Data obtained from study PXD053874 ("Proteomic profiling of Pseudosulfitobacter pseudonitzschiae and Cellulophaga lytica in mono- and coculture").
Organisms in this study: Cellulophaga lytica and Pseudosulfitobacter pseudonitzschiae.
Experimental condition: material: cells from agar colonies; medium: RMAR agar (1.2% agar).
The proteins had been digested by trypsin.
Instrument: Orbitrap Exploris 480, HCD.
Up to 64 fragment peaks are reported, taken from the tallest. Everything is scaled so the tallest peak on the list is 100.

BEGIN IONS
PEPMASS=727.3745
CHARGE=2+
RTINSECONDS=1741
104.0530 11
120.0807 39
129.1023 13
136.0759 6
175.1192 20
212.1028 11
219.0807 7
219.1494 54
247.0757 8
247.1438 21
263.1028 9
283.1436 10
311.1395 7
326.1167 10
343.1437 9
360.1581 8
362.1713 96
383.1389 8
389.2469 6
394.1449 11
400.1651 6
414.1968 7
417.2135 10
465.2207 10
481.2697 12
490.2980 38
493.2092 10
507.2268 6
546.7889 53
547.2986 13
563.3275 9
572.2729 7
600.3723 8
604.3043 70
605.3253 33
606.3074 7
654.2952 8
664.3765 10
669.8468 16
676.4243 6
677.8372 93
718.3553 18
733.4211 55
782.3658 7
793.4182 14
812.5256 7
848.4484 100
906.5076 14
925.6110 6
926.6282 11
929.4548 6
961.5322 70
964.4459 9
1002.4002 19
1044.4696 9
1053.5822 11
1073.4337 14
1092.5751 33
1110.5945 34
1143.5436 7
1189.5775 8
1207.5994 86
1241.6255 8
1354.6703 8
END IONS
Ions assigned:
mz,ion
175.12,y1 +R
389.25,y3 +TL
490.30,y4 +T
605.33,y5 +D
733.42,y6 +K
848.45,y7 +D
961.53,y8 +L
481.27,y8(2+)
1092.58,y9 +M
546.79,y9(2+)
1207.60,y10 +D
604.30,y10(2+)
1354.67,y11 +F
677.84,y11(2+)
247.14,b2 +VF
362.17,b3 +D
493.21,b4 +M
964.45,b8
219.15,a2
465.22,a4
219.08,DM-CO internal
247.08,DM internal
263.10,FD internal
360.16,DML internal
394.14,FDM internal
507.23,FDML internal
104.05,immonium M
120.08,immonium F
Proposed peptide: VFDMLDKDTTLR
Estimated probability: 0.99
Formula: C63H104N16O21S
Share of listed intensity explained: 72%
Bond coverage: 10 of 11
Protein's organism: Cellulophaga lytica